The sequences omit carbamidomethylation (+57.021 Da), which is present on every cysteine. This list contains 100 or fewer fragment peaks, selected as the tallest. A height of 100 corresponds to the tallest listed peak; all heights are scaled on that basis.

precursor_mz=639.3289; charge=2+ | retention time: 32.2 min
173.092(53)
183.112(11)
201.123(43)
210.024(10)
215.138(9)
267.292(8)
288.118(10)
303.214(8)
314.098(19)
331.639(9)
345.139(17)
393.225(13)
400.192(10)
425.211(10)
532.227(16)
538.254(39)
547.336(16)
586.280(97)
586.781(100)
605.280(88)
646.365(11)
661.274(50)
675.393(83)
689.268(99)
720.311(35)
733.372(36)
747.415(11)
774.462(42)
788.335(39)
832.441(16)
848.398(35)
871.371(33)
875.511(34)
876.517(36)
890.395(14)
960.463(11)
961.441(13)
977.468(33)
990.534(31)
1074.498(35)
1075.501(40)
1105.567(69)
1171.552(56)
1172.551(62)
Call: TADDTVQMIRK, probability 99%
Cleavages seen: 7 of 10
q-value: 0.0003
Identified fragments: 173.092 -> b2; 288.118 -> b3; 303.214 -> y2; 547.336 -> y4; 675.393 -> y5; 774.462 -> y6; 875.511 -> y7; 876.517 -> y7+i; 990.534 -> y8; 1105.567 -> y9

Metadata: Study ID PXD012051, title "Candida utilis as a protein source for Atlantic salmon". The sample under study is from Salmo salar. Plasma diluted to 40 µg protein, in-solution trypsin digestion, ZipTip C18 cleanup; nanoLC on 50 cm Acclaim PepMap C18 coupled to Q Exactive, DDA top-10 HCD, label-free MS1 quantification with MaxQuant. Sample details: material: blood plasma. The digest was prepared with trypsin. Measurements were performed with Q Exactive as the instrument.